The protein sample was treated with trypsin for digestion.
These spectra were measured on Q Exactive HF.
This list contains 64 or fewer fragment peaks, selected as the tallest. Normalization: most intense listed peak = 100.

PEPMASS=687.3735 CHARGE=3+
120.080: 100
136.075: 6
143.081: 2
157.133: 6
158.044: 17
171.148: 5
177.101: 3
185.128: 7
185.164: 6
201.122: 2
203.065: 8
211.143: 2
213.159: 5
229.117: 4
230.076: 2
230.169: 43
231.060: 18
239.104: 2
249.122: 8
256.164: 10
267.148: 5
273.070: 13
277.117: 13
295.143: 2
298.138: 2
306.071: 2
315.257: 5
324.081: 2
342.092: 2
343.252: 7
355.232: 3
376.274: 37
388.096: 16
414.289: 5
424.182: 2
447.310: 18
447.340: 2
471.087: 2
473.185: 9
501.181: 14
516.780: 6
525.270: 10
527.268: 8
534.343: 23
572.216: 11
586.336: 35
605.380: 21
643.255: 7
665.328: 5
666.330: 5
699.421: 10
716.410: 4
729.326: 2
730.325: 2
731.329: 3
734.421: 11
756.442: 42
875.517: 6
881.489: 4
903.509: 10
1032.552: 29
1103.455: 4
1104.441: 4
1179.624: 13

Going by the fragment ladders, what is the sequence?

Precursor m/z = 687.3735, charge = 3+, neutral mass = 2059.099 Da.

y-ion series, C-terminus onward, starting at 19.018 (water plus a proton):
y1 376.274: +357.256 = K(+229.16)
y2 447.310: +71.036 = A
y3 534.343: +87.033 = S
y4 605.380: +71.037 = A
y5 734.421: +129.041 = E
y6 881.489: +147.068 = F
From: last y ion; to: whole peptide (MH+); difference: 1178.62 = unidentified residues

b ions in order from the N-terminus, measured from a proton (1.007):
b1 343.252: +342.245 = L/I with the terminal +229.16
b2 414.289: +71.037 = A
b4 586.336: +172.047 = possibly D + G (order not shown)
b5 699.421: +113.085 = L/I
b6 756.442: +57.021 = G
b7 903.509: +147.067 = F
b8 1032.552: +129.043 = E
b9 1179.624: +147.072 = F

These steps get as far as (tmt)-LA<172.047>LGFEFFEASAK(tmt), leaving the gaps open. L stands for leucine or isoleucine, which have the same mass.

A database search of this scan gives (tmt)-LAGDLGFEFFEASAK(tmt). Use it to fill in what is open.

GD weighs 172.048, for the gap of 172.047.
Its calculated mass is 2059.103 Da, and the precursor gives 2059.099.

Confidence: 0.99
Peak labels: 120.08: Imm-F, 201.12: internal DL-CO, 229.12: internal DL, 230.17: intact tag, 249.12: internal FE-CO, 267.15: internal FF-CO, 277.12: internal FE, 295.14: internal FF, 315.26: a1, 343.25: b1, 376.27: y1, 414.29: b2, 424.18: internal FEF, 447.31: y2, 534.34: y3, 586.34: b4, 605.38: y4, 699.42: b5, 716.41: y5-H2O, 734.42: y5, 756.44: b6, 875.52: a7, 881.49: y6, 903.51: b7, 1032.55: b8, 1179.62: b9